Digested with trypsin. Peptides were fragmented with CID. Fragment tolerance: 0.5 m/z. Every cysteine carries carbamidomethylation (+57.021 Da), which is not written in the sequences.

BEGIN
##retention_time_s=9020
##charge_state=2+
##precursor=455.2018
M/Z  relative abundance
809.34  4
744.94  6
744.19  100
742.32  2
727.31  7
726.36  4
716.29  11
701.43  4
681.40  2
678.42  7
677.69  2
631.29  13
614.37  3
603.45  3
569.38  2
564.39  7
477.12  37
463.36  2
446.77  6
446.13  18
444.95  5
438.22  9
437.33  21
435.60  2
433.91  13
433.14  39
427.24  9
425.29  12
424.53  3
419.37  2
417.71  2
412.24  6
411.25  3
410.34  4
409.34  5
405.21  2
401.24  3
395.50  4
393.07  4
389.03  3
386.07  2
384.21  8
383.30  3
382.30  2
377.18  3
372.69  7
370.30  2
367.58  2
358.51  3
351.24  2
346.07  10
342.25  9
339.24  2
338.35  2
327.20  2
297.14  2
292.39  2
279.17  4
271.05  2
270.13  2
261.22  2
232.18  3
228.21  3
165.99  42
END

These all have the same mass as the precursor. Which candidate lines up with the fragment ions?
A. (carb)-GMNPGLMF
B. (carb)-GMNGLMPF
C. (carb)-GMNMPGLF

(carb)-GMNMPGLF (C). Matched b and y ion counts: 9 for A, 7 for B and 11 for C.

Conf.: highly likely
Explained peaks: 165.99 = y_1, 232.18 = b_2, 261.22 = y_2-18, 279.17 = y_2, 346.07 = b_3, 433.14 = y_4, 446.13 = precursor-18(2+), 477.12 = b_4, 564.39 = y_5, 631.29 = b_6, 678.42 = y_6, 716.29 = a_7, 726.36 = b_7-18, 727.31 = b_7-17, 744.19 = b_7, 809.34 = y_7